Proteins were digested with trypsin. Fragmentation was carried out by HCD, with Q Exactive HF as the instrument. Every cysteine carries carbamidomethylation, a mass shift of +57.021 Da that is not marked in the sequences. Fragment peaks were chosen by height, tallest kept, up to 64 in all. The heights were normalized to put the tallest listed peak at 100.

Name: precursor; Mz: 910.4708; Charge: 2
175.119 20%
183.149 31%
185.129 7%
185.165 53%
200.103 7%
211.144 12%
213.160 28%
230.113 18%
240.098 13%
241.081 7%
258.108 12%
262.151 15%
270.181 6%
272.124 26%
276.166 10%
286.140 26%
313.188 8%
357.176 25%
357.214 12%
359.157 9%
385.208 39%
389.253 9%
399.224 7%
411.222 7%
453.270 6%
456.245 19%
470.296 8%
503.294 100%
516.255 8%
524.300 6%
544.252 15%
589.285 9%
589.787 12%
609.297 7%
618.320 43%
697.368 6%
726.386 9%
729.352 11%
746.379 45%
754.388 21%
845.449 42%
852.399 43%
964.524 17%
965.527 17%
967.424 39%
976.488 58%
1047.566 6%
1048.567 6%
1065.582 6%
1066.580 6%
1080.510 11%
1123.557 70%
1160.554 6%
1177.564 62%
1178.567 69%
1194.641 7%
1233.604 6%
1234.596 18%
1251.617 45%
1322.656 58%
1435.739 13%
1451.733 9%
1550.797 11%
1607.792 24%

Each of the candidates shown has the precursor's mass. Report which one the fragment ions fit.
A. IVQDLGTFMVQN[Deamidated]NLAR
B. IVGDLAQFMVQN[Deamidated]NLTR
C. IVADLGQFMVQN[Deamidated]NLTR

B, sequence IVGDLAQFMVQN[Deamidated]NLTR. Tally of matched b and y ions: 5 for A, 16 for B and 13 for C.

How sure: very likely
Lower-ranked matches: IVGDLAQFMVQNN[Deamidated]LTR (long shot)
Annotation (best match):
mz,ion
175.119,y1
185.129,int. LA
185.165,a2
200.103,int. AQ
213.160,b2
270.181,b3
272.124,int. VGD
276.166,y2
286.140,int. GDL
313.188,int. LAQ
357.176,int. GDLA
357.214,a4
385.208,b4
389.253,y3
503.294,y4
618.320,y5
729.352,y6-NH3
746.379,y6
845.449,y7
976.488,y8
1123.557,y9
1233.604,y10-H2O
1234.596,y10-NH3
1251.617,y10
1322.656,y11
1435.739,y12
1607.792,y14